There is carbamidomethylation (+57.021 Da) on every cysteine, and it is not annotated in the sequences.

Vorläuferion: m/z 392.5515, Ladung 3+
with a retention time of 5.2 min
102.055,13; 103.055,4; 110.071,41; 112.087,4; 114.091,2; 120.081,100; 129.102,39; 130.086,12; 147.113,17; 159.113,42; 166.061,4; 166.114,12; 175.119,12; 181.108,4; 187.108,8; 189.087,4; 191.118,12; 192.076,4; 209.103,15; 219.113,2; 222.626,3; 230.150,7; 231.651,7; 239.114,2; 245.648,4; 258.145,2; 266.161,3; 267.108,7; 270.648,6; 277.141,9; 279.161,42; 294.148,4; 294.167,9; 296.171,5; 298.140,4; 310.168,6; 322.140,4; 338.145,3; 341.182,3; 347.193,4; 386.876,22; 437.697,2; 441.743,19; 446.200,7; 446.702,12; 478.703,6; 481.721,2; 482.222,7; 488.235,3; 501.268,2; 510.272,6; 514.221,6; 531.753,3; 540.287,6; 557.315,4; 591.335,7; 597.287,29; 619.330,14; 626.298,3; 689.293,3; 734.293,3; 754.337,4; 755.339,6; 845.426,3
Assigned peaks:
- y(1) +R, 175.12
- y(2)++ +R, 166.11
- y(4) +PE, 557.32
- y(4)++, 279.16
- y(7)++ +PVE, 441.74
- b(2) +HR, 294.17
- b(4)++ +PV, 245.65
- b(5) +E, 619.33
- b(5)++, 310.17
- b(7) +PE, 845.43
- b(8)++ +R, 501.27
- y(4)-NH3, 540.29
- y(4)-NH3++, 270.65
- b(2)-NH3, 277.14
- b(3)-H2O++, 187.11
- a(5), 591.34
- p-NH3+++, 386.88
- immonium E, 102.06
- immonium H, 110.07
- immonium R-NH3, 112.09
ID: HRPVEPERR
Chance of being right: 99%
Competing matches: none
Modifications: none
Formula: C49H82N20O14
Mass error: +0.6 ppm
Explained intensity: 37%
Backbone bonds with an ion: 5 of 8
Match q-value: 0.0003
Protein: Large ribosomal subunit protein bL19m (MRPL19, P49406)
Protein's organism: Homo sapiens
Order not shown by the fragments: H1-R2, P3-V4, P6-E7

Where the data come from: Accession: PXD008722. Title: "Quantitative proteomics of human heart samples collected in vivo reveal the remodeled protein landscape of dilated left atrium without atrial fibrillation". The sample derives from Homo sapiens. The sample: material: right atrium biopsy; clinical group: mitral valve regurgitation; fraction: 7. Protease for the digest: trypsin. Mass spectrometer: Q Exactive. Fragmentation method: HCD.